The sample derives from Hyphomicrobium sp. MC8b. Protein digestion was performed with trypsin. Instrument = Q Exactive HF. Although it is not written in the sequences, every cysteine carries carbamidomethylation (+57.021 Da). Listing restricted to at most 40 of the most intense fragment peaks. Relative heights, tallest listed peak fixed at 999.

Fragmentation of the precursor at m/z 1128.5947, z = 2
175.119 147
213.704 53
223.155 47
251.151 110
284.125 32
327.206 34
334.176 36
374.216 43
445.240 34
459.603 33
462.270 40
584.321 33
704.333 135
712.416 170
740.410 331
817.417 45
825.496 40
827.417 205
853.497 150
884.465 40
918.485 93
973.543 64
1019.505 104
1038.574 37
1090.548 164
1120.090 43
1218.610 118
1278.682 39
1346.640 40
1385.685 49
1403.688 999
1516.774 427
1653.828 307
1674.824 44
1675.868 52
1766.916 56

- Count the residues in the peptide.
  The peptide is 22 residues long.

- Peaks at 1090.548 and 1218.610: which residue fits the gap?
  Measured gap 128.062 versus residue mass 128.059: a match to glutamine (Q).

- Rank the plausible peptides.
  VGLGYIHIGQQATTLSGGEAQR 0.99

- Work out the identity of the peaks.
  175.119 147 y1
213.704 53 none
223.155 47 int IH-CO
251.151 110 int IH
284.125 32 none
327.206 34 b4
334.176 36 int LGY
374.216 43 y3
445.240 34 none
459.603 33 none
462.270 40 none
584.321 33 none
704.333 135 y7
712.416 170 a7
740.410 331 b7
817.417 45 y8
825.496 40 a8
827.417 205 y16(2+)
853.497 150 b8
884.465 40 none
918.485 93 none
973.543 64 none
1019.505 104 y10
1038.574 37 b10
1090.548 164 y11
1120.090 43 none
1218.610 118 y12
1278.682 39 none
1346.640 40 none
1385.685 49 y14-H2O
1403.688 999 y14
1516.774 427 y15
1653.828 307 y16
1674.824 44 none
1675.868 52 none
1766.916 56 y17

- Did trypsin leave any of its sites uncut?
  There are none.

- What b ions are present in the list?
  b4, b7, b8 and b10.

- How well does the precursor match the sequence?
  Calculated m/z: 1128.5902; error: +4.0 ppm.